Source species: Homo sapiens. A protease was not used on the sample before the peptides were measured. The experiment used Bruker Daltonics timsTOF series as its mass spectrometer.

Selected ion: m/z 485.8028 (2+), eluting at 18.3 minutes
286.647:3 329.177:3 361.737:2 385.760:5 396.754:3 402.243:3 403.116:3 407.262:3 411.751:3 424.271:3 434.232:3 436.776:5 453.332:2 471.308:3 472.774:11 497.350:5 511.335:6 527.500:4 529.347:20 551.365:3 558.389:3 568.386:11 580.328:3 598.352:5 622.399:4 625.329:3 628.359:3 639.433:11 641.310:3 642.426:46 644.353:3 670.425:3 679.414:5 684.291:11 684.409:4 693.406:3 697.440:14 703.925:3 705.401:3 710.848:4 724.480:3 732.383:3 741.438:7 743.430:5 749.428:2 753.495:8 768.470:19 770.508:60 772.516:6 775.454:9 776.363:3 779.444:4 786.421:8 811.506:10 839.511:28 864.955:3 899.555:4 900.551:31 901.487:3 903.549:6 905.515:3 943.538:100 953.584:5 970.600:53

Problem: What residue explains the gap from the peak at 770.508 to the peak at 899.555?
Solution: Between the peaks lies a gap of 129.047, matching glutamate (E), for which the residue mass is 129.043.

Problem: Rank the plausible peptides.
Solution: AEKLRVAAL 99%

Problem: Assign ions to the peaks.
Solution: 529.35 -> y(5); 642.43 -> y(6); 770.51 -> y(7); 385.76 -> y(7)(2+); 899.56 -> y(8); 329.18 -> b(3); 598.35 -> b(5); 697.44 -> b(6); 768.47 -> b(7); 839.51 -> b(8); 753.50 -> y(7)-NH3; 424.27 -> b(4)-H2O; 580.33 -> b(5)-H2O; 679.41 -> b(6)-H2O; 411.75 -> b(8)-NH3(2+); 811.51 -> a(8); 970.60 -> precursor; 497.35 -> int KLRV

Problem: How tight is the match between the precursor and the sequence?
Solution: From the calculated m/z, 485.8058, an error of -6.2 ppm follows.